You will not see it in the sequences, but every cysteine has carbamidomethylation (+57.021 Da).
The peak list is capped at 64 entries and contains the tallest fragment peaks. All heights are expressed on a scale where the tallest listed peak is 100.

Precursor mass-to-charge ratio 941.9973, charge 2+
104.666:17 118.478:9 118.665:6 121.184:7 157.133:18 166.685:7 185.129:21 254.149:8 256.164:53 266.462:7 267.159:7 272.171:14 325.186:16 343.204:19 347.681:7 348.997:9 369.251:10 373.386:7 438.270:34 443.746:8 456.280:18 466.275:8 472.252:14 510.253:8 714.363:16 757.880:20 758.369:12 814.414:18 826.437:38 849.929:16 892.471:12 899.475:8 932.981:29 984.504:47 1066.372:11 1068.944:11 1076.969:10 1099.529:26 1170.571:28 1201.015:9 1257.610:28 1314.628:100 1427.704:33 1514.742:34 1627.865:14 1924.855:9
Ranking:
#1 ALALSLGSADGTPKEEAPR - confident
Modified residues: none
Molecular formula: C80H135N23O29
Calculated mass: 1881.9796 Da
Precursor neutral mass: 1881.980 Da
Stretches of unproven order: A1-L2, G11-T12, P13-E15, P18-R19
Fragment annotation: 1314.628 [y13], 256.164 [b3], 984.504 [y9], 826.437 [y7], 1514.742 [y15], 438.270 [b5-18], 1427.704 [y14], 932.981 [precursor-18^2+], 1257.610 [y12], 1170.571 [y11], 1099.529 [y10], 185.129 [b2], 757.880 [y15^2+], 343.204 [y3], 157.133 [a2], 456.280 [b5], 814.414 [y16^2+], 714.363 [y14^2+], 849.929 [y17^2+], 272.171 [y2], 472.252 [y4], 369.251 [b4], 899.475 [b10]

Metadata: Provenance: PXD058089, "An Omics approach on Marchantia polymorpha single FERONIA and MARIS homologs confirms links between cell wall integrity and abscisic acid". Material from Marchantia polymorpha was analysed. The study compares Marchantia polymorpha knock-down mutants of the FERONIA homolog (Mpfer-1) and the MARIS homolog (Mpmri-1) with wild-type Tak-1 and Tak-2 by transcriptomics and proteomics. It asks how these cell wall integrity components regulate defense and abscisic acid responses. Experimental condition: run type: fraction series; material: thallus with rhizoids; pooled conditions: Tak-1, Tak-2, Mpfer-1, Mpmri-1; extract: strong cation exchange fractionation; fraction: SCX fraction 7. Digestion: trypsin. MS/MS on Q Exactive Plus, fragmentation by HCD.